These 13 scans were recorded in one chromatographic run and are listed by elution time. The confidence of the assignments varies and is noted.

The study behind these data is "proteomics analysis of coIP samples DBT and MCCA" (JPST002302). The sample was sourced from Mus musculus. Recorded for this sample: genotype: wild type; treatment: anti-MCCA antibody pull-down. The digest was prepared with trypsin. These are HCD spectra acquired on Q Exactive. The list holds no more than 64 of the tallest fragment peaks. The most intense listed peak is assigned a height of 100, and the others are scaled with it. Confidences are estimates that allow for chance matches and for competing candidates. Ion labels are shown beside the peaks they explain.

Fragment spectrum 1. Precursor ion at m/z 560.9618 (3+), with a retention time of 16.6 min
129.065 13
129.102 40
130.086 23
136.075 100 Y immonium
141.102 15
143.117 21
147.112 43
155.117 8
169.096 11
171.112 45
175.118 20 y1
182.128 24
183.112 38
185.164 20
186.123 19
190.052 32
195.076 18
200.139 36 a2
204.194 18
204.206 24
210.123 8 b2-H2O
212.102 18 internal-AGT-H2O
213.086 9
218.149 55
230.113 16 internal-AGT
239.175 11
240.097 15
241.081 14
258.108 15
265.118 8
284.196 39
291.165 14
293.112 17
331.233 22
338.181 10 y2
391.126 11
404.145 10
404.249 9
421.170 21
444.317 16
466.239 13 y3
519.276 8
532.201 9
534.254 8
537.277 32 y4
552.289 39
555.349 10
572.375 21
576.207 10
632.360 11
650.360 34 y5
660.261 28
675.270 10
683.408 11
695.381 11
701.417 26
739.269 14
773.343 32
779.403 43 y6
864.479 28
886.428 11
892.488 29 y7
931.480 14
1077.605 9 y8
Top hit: QVAGTM(+15.99)K(+57.02)LELAQYR, probability 90%
Modifications: oxidation on M6 and carbamidomethylation on K7 | Monoisotopic mass: 1679.8665 Da | Error: -1.7 ppm | Organism: Mus musculus

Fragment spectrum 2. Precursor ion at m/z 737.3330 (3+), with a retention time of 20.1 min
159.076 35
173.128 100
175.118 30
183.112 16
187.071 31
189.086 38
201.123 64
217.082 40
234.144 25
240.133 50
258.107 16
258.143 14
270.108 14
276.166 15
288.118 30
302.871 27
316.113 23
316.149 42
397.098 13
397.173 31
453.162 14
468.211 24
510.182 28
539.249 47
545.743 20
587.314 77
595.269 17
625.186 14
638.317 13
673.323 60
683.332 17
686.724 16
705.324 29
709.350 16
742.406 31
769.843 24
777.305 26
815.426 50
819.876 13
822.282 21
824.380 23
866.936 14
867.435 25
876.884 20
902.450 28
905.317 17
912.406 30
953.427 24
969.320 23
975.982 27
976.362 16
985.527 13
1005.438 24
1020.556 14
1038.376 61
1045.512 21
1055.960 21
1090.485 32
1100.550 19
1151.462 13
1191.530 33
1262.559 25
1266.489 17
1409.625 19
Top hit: no peptide assigned

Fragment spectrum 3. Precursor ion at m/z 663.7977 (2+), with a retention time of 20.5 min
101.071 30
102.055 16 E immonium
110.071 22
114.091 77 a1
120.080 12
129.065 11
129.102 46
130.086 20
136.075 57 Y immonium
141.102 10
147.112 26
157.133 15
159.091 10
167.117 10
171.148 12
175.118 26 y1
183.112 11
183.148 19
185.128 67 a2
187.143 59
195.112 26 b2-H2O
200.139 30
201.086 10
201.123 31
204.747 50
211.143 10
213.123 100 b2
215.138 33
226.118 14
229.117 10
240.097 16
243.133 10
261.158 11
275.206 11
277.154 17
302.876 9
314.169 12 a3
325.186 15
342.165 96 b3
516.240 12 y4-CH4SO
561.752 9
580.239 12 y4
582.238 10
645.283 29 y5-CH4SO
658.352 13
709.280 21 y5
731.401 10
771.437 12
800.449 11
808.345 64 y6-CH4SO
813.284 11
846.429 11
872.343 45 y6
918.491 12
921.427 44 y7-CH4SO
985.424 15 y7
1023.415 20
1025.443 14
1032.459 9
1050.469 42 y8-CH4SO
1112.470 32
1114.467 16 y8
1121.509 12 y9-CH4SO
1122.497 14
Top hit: (+42.01)-VAELYEEEM(+15.99)R, probability 80%

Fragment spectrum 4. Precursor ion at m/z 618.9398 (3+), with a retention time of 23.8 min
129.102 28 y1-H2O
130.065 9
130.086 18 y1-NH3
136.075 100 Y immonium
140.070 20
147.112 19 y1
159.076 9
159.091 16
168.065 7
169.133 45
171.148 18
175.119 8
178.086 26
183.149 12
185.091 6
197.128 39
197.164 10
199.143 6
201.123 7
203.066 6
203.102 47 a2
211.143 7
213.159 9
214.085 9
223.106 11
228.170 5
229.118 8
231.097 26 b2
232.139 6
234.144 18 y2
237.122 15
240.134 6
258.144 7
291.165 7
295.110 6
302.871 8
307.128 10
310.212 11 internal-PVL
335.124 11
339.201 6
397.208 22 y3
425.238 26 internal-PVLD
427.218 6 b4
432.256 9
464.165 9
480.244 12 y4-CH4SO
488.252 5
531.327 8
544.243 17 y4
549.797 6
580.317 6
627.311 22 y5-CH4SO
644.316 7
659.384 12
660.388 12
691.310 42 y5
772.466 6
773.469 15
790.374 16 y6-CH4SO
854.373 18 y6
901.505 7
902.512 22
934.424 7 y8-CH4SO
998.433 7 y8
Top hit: TEPVLDSDGSYFM(+15.99)YSK, probability 99%
Modifications: oxidation on M13 | Monoisotopic mass: 1853.8029 Da | Error: -2.9 ppm | Termini: one end was not made by the enzyme

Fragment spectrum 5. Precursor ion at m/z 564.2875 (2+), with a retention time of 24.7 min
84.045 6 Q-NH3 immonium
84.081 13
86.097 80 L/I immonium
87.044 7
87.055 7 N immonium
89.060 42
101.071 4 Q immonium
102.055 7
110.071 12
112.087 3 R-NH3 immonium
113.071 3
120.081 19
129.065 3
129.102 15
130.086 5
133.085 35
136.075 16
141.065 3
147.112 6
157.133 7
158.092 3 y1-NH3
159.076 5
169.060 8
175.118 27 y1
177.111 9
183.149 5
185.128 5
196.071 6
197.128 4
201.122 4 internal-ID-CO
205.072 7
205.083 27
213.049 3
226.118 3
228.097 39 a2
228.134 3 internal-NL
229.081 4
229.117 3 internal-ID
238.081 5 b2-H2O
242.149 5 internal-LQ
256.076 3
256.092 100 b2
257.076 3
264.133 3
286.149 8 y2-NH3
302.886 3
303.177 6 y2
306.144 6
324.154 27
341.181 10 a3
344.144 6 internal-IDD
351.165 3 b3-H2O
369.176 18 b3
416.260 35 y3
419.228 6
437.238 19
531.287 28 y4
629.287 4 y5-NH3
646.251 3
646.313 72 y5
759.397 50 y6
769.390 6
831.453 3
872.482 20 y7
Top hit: (+26.02)-DNLIDDLQR, probability 85%
Modifications: an acetaldehyde adduct on the N-terminus | Monoisotopic mass: 1126.5619 Da | Error: -1.2 ppm | Organism: Mus musculus

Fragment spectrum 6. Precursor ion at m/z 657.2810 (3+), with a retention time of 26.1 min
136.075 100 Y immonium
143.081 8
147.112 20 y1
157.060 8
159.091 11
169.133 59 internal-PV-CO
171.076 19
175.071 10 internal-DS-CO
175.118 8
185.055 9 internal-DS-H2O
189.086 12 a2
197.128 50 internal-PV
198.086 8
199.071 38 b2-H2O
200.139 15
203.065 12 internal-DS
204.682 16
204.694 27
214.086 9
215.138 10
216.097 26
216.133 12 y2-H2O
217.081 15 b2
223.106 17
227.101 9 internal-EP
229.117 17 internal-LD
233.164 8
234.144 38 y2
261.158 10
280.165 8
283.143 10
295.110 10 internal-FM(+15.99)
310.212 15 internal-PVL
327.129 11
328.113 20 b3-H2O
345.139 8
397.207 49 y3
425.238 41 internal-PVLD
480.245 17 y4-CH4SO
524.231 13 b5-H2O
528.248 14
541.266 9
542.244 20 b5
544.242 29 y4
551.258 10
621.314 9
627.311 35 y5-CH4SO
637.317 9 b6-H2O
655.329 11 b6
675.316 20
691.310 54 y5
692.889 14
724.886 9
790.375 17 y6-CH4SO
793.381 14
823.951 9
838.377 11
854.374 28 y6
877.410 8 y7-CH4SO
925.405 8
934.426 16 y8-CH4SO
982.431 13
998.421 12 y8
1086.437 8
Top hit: N(+0.98)TEPVLDSDGSYFM(+15.99)YSK, probability 55%

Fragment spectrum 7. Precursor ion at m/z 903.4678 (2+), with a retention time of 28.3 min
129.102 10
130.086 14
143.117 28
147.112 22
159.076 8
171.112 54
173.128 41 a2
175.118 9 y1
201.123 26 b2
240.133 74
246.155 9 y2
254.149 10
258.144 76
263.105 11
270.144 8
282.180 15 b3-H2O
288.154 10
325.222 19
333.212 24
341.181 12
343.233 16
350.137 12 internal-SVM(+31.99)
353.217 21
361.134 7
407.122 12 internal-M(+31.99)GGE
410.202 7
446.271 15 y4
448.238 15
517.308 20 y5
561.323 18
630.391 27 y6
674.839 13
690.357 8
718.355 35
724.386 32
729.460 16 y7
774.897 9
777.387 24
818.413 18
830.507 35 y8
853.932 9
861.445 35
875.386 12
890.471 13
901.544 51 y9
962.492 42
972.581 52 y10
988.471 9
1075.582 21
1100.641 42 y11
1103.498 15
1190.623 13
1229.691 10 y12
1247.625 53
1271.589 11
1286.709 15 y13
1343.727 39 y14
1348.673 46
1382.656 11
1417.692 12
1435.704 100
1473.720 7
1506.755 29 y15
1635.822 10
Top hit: ISVM(+31.99)GGEQAATVLATVAR, probability 90%
Modifications: dioxidation on M4 | Monoisotopic mass: 1804.9353 Da | Error: -7.9 ppm | Organism: Mus musculus

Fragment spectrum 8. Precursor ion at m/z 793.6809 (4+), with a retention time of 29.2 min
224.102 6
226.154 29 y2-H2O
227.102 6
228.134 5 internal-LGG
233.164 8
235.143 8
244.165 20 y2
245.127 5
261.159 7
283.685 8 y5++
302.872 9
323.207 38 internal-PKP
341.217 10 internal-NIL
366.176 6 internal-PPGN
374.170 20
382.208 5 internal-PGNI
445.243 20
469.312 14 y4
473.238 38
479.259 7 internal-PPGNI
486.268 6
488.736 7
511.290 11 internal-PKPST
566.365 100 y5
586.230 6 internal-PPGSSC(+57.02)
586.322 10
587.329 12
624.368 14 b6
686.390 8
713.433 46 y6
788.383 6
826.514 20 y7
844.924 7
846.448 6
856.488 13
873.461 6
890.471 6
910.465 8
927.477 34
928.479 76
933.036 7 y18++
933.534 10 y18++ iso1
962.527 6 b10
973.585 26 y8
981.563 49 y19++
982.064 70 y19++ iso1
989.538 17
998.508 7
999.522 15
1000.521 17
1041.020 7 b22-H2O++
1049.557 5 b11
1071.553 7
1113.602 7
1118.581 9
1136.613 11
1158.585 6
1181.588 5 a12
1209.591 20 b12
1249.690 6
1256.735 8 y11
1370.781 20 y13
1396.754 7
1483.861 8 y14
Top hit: IPKPSTPPGSSC(+57.02)PPGNILGGPSVFIFPPKPK selected as M+1, probability 80% / IPKPSTPPGSSC(+57.02)PPGN(+0.98)ILGGPSVFIFPPKPK, probability 10%

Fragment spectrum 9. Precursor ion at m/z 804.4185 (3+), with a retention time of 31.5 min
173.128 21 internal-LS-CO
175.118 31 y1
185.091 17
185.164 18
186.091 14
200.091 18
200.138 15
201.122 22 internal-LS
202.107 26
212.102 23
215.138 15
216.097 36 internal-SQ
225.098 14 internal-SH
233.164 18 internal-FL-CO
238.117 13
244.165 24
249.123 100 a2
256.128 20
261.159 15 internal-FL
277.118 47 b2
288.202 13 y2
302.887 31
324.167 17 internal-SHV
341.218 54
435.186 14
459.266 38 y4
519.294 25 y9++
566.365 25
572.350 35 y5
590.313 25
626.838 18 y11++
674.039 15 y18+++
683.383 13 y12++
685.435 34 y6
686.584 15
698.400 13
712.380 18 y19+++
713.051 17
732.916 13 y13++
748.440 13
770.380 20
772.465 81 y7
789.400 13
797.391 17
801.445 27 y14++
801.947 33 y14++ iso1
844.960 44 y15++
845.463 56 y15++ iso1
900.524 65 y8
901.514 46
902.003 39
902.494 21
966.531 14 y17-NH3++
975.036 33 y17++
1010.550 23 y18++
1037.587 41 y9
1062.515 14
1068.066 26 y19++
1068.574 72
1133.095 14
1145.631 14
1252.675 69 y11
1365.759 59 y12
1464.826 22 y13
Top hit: FEN(+0.98)AFLSHVISQHQSLLGNIR, probability 98%
Modifications: deamidation on N3 | Monoisotopic mass: 2410.2393 Da | Error: -2.4 ppm | Organism: Mus musculus

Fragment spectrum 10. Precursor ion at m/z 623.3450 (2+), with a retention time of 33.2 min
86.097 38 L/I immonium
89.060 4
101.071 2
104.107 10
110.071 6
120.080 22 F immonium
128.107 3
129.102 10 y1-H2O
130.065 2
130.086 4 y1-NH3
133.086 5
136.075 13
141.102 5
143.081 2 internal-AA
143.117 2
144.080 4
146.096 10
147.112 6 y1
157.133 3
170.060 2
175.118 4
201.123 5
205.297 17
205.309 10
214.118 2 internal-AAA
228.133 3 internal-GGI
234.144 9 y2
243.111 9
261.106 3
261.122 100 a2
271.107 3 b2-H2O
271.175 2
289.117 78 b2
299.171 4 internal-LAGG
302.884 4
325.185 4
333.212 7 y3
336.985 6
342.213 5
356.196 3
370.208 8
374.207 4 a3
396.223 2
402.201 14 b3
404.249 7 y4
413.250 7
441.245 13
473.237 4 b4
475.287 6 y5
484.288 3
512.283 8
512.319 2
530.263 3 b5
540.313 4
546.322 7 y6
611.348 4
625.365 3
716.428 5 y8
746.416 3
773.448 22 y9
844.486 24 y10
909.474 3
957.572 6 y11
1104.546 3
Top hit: (+26.02)-DFLAGGIAAAVSK, probability 85%
Modifications: an acetaldehyde adduct on the N-terminus | Monoisotopic mass: 1244.6765 Da | Error: -0.8 ppm | Organism: Mus musculus

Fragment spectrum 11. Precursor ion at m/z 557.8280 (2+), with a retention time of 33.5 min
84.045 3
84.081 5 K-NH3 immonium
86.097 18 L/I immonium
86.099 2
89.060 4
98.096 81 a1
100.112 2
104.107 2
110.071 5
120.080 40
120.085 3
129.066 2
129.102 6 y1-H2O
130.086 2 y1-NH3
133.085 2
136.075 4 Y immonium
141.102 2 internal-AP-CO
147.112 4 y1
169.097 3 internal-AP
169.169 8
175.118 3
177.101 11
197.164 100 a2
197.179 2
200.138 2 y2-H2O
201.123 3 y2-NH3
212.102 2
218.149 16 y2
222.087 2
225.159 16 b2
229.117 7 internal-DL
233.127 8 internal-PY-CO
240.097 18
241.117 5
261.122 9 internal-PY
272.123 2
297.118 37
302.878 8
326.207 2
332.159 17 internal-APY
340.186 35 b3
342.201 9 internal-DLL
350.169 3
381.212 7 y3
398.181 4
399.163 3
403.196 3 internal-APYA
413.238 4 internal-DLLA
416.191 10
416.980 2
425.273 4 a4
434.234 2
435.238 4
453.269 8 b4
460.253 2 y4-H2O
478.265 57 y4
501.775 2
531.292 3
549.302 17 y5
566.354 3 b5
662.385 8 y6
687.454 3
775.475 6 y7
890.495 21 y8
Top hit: (+26.02)-VVDLLAPYAK, probability 90%
Modifications: an acetaldehyde adduct on the N-terminus | Monoisotopic mass: 1113.6434 Da | Error: -1.7 ppm | Organism: Mus musculus

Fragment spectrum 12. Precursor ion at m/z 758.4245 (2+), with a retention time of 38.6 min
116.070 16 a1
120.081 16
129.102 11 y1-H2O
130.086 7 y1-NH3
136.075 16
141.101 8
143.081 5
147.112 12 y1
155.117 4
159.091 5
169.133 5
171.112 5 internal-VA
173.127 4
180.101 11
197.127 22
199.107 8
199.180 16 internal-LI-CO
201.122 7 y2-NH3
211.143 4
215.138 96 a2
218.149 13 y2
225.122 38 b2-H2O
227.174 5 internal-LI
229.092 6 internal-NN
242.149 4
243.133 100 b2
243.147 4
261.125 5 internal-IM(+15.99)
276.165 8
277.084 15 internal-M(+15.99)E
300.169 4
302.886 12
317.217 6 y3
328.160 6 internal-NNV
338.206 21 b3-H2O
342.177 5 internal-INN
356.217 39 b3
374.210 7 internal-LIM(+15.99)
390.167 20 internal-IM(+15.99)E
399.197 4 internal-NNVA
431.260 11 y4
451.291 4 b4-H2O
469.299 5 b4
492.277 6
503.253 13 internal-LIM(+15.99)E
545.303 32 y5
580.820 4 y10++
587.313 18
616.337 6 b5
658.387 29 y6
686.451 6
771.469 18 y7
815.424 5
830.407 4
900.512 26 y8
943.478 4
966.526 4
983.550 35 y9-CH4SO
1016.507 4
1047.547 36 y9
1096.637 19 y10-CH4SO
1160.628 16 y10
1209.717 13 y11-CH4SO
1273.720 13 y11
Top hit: (+42.01)-TVLIM(+15.99)ELINNVAK, probability 75%

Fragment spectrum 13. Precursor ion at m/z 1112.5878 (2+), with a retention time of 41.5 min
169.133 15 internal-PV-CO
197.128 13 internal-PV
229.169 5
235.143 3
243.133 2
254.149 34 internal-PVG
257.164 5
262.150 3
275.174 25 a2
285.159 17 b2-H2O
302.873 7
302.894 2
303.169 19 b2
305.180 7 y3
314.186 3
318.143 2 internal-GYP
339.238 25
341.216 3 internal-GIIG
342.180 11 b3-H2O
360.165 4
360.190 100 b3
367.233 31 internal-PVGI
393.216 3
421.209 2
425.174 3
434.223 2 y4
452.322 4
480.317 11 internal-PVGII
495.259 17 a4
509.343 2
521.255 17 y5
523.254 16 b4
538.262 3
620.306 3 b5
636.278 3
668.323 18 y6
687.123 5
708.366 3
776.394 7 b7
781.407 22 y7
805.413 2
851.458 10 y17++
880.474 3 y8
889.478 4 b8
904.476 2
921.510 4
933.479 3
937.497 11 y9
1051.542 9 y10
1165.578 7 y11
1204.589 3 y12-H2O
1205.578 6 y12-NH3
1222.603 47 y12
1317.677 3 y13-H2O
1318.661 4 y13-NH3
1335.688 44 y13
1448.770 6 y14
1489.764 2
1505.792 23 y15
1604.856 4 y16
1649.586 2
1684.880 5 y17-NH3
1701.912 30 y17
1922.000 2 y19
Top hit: (+42.01)-IFGYPVGIIGNNGVLFSESAK, probability 85%
Modifications: acetylation on the N-terminus | Monoisotopic mass: 2223.1576 Da | Error: +1.6 ppm | Organism: Mus musculus